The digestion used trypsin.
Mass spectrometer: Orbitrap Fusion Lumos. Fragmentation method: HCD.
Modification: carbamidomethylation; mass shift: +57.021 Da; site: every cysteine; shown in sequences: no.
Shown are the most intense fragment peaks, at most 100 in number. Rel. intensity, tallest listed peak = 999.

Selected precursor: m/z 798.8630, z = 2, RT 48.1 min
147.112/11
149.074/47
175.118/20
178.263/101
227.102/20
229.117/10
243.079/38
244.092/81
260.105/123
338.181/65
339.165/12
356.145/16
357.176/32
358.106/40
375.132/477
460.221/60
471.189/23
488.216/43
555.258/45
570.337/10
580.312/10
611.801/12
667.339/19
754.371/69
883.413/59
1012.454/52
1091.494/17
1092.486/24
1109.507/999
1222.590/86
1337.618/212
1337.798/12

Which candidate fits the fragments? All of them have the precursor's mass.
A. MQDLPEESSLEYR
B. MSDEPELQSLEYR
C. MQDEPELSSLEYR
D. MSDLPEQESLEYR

A, which is MQDLPEESSLEYR.

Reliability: 99%
Peak annotations: 175.118 is y(1), 338.181 is y(2), 580.312 is y(4), 667.339 is y(5), 754.371 is y(6), 883.413 is y(7), 1012.454 is y(8), 1109.507 is y(9), 555.258 is y(9)++, 1222.590 is y(10), 611.801 is y(10)++, 1337.618 is y(11), 260.105 is b(2), 375.132 is b(3), 488.216 is b(4), 1091.494 is y(9)-H2O, 1092.486 is y(9)-NH3, 243.079 is b(2)-NH3, 358.106 is b(3)-NH3, 471.189 is b(4)-NH3, 460.221 is a(4), 227.102 is int. PE, 229.117 is int. DL, 244.092 is int. QD, 356.145 is int. PEE, 357.176 is int. QDL